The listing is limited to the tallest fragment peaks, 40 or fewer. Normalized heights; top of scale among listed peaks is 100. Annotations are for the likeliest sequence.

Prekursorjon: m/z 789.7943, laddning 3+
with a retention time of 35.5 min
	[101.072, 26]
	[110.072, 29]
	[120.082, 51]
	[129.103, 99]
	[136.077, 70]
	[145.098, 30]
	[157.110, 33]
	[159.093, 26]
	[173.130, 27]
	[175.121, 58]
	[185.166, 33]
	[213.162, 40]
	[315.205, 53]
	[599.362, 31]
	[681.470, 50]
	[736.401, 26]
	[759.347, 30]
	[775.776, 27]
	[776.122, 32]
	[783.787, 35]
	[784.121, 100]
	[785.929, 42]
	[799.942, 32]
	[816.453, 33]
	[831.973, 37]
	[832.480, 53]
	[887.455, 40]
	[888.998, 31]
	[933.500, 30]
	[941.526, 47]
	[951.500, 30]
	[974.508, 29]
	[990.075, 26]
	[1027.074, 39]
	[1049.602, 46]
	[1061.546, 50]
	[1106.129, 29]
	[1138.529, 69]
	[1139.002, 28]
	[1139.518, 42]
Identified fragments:
mz,ion
175.121,y1
599.362,y11^2+
1049.602,y19^2+
1106.129,y20^2+
799.942,b14^2+
933.500,b17^2+
990.075,b18^2+
157.110,y1-H2O
783.787,parent-H2O^3+
784.121,parent-NH3^3+
101.072,immonium Q
120.082,immonium F
Rank 1: RLPELLATFEQSGRPAVLLTR, 0.90
Mods: none | Mass error: +7.5 ppm | Explained intensity: 30% | Cleavages seen: 7 of 20 | Protein's organism: Acididesulfobacillus acetoxydans | Observed mass: 2366.361 Da | Order not fixed by the main ion series: P3-E10, Q11-R14, P15-V17, L19-T20

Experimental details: Species of origin: Acididesulfobacillus acetoxydans. Conditions of this sample: strain: DSM 29876; material: cells; medium: anoxic basal medium with glycerol and yeast extract; time: mid-exponential phase; treatment: nitrate as electron acceptor (20 mM nitrate). Cleavage enzyme: trypsin. Fragmentation by HCD; spectra measured on Orbitrap Exploris 480.